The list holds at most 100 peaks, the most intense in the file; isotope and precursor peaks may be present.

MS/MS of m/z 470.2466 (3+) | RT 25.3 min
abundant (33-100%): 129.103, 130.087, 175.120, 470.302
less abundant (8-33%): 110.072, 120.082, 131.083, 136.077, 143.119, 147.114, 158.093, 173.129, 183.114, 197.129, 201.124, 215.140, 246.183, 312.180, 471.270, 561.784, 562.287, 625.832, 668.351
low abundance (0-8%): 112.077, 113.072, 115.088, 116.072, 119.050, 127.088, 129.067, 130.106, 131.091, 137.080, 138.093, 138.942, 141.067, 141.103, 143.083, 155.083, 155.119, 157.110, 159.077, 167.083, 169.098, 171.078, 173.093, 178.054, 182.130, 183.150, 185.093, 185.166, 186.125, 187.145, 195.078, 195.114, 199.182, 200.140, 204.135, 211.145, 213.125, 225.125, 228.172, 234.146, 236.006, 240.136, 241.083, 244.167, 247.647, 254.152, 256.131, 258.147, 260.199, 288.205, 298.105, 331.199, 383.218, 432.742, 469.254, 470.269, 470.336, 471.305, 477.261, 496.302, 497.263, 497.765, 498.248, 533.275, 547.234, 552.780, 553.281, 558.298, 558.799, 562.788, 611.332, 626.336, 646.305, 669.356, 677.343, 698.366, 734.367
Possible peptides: {"SAKEEIAE(cam)YRR": "65%", "SAKEE(cam)IAEYRR": "5%"}
Ions assigned (first sequence):
175.120	y1
561.784	y8(2+)
136.077	Imm-Y
131.083	a2
625.832	y9(2+)
562.287	y8(2+) isotope
158.093	y1-17
497.263	y7(2+)
247.647	y3(2+)
626.336	y9(2+) isotope
141.067	b2-18
159.077	b2
552.780	y8-18(2+)
553.281	y8-18(2+) isotope
432.742	y6(2+)
734.367	y5-17
497.765	y7(2+) isotope
477.261	y3-17
157.110	y1-18
137.080	Imm-Y isotope
562.788	y8(2+) 2nd isotope

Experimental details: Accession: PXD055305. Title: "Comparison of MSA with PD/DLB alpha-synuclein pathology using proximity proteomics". The origin of the sample is Homo sapiens. Conditions of this sample: material: post-mortem brain sections (striatum and midbrain, pooled); extract: streptavidin bead capture of BAR-biotinylated proteins. Peptides were produced with trypsin as the protease. Mass spectrometer Orbitrap Fusion, fragmentation HCD.